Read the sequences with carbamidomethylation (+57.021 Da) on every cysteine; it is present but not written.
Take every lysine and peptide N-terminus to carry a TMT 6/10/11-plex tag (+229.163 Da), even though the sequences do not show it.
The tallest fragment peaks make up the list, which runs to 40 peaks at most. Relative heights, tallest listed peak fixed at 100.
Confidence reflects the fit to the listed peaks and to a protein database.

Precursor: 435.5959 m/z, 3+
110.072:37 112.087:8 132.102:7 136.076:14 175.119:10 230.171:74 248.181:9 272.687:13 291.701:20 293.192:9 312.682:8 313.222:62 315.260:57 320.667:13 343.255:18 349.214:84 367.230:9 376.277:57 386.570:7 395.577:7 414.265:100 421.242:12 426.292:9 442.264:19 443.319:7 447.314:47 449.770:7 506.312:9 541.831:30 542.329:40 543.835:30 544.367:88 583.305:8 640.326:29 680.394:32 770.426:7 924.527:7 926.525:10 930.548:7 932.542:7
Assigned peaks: 376.28 y1 +K; 447.31 y2 +A; 544.37 y3 +P; 272.69 y3²⁺; 343.26 b1 +I; 426.29 b2-CH4SO; 315.26 a1; 414.27 precursor-CH4SO³⁺; 112.09 immonium R-NH3; 230.17 cleaved tag
Ranked matches:
1. IM[Oxidation]RDPAK: probable, 95%
Modified residues: oxidation on M2 | Chemical formula: C51[13C]8H103N13[15N]2O15S | Precursor error: -2.2 ppm | Share of listed intensity explained: 46% | Cleavages seen: 4 of 6 | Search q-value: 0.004 | Protein: Small ribosomal subunit protein uS3 (RPS3, P05750) | Residues: 188-194 | Organism: Saccharomyces cerevisiae | Observed mass: 1303.766 Da | Order not shown by the fragments: M2-D4

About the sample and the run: The specimen is from Saccharomyces cerevisiae. Conditions of this sample: strain: BY4743 (diploid); material: isolated nuclei. The digesting enzyme was trypsin. Data were collected on Q Exactive.